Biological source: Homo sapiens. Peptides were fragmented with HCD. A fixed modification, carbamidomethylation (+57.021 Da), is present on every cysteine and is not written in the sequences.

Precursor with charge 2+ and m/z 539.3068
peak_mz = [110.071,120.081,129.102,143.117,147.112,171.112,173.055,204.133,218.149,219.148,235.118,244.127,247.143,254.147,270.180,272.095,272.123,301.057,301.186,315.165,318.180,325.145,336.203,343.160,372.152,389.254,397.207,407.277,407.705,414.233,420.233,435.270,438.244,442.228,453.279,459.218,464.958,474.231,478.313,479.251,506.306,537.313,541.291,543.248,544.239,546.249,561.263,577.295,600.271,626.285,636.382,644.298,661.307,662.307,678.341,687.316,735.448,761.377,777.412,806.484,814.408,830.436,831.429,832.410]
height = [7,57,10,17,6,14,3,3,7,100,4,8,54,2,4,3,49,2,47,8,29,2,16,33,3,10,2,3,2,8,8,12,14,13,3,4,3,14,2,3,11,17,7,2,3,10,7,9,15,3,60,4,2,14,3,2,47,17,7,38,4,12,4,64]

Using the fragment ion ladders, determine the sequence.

In neutral form, the 2+ precursor at m/z 539.3068 has a mass of 1076.599 Da.

y series, C-terminal residue first, counted from water plus a proton (19.018):
y1 147.112: +128.094 = K
y2 204.133: +57.021 = G
y3 301.186: +97.053 = P
y4 438.244: +137.058 = H
y5 537.313: +99.069 = V
y6 636.382: +99.069 = V
y7 735.448: +99.066 = V
y8 806.484: +71.036 = A
Taking the last y ion from MH+ leaves 271.12 = possibly D + R

b ladder as read from the N-terminus, with a proton (1.007) as the base:
b2 173.055: +172.048 = possibly D + G
b3 272.123: +99.068 = V
b4 343.160: +71.037 = A
b5 442.228: +99.068 = V
b6 541.291: +99.063 = V

Together the steps give [172.048]VAVVVHPGK, with each open stretch written as its mass.

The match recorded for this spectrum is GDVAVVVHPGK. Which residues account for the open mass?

GD accounts for the 172.048 gap (calc. 172.048).
The whole peptide comes to 1076.598 Da, against 1076.599 measured.

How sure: very strong, 99%
Ions assigned:
147.112: y1
204.133: y2
301.186: y3
438.244: y4
537.313: y5
636.382: y6
735.448: y7
806.484: y8
453.279: y9²⁺
173.055: b2
272.123: b3
343.160: b4
442.228: b5
541.291: b6
129.102: y1-H2O
420.233: y4-H2O
325.145: b4-H2O
244.127: a3
315.165: a4
414.233: a5
270.180: internal-VAV
336.203: internal-VVH
435.270: internal-VVVH
110.071: Imm-H